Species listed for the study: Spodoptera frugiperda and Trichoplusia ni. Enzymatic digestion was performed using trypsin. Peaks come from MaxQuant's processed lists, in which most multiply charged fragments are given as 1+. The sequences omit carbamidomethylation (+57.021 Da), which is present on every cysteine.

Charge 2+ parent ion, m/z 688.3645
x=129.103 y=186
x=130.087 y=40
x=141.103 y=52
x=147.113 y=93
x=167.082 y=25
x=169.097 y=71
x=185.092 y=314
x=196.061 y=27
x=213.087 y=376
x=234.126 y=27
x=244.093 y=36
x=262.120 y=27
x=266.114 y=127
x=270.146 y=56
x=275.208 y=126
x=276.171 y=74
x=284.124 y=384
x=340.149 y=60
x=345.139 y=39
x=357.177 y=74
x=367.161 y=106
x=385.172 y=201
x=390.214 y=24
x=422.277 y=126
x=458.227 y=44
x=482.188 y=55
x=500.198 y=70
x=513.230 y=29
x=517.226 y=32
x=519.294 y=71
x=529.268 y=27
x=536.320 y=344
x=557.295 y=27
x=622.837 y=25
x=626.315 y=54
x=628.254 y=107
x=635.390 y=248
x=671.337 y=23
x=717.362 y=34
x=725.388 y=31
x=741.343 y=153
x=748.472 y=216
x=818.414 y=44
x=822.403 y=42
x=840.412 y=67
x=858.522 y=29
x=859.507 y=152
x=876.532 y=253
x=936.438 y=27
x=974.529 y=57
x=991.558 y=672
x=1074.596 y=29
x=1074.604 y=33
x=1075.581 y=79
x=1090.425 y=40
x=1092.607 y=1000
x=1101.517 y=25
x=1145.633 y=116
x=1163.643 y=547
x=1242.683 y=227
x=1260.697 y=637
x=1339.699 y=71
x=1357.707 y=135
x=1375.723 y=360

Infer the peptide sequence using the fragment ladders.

For precursor m/z 688.3645 and charge 2+: neutral mass 1374.714 Da.

y ions read from the C-terminal end; the starting point is water plus a proton (19.018):
y1 147.113: +128.095 = K
y2 275.208: +128.095 = K
y3 422.277: +147.069 = F
y4 536.320: +114.043 = N
y5 635.390: +99.070 = V
y6 748.472: +113.082 = L/I
y7 876.532: +128.060 = Q
y8 991.558: +115.026 = D
y9 1092.607: +101.049 = T
y10 1163.643: +71.036 = A
y11 1260.697: +97.054 = P
Spacing between the final y ion and MH+: 115.02 = D

b series read N-terminus first; origin at a proton (1.007):
b2 213.087: +212.080 = possibly D + P (order not shown)
b3 284.124: +71.037 = A
b4 385.172: +101.048 = T
b5 500.198: +115.026 = D
b6 628.254: +128.056 = Q
b7 741.343: +113.089 = L/I
b8 840.412: +99.069 = V
b10 1101.517: +261.105 = possibly F + N (order not shown)
Taking water and the last b ion from MH+ leaves 256.19 = a mass that would fit K + K

The matching peptide is DPATDQLVNFKK; 1374.714 Da is its calculated mass. The steps do not tell L from I, so the letters chosen there are not shown by the ladders.

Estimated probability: 99%
Assigned peaks: [(129.103, "y1-H2O"), (130.087, "y1-NH3"), (141.103, "internal PA-CO"), (147.113, "y1"), (169.097, "internal PA"), (185.092, "a2"), (213.087, "b2"), (234.126, "internal NF-CO"), (244.093, "internal DQ"), (262.120, "internal NF"), (266.114, "b3-H2O"), (270.146, "internal PAT"), (275.208, "y2"), (276.171, "internal FK"), (284.124, "b3"), (345.139, "internal TDQ"), (357.177, "a4"), (367.161, "b4-H2O"), (385.172, "b4"), (390.214, "internal NFK"), (422.277, "y3"), (458.227, "internal TDQL"), (482.188, "b5-H2O"), (500.198, "b5"), (513.230, "internal PATDQ"), (519.294, "y4-NH3"), (536.320, "y4"), (626.315, "internal PATDQL"), (628.254, "b6"), (635.390, "y5"), (741.343, "b7"), (748.472, "y6"), (822.403, "b8-H2O"), (840.412, "b8"), (859.507, "y7-NH3"), (876.532, "y7"), (936.438, "b9-H2O"), (974.529, "y8-NH3"), (991.558, "y8"), (1074.596, "y9-H2O"), (1075.581, "y9-NH3"), (1092.607, "y9"), (1101.517, "b10"), (1145.633, "y10-H2O"), (1163.643, "y10"), (1242.683, "y11-H2O"), (1260.697, "y11"), (1375.723, "prec")]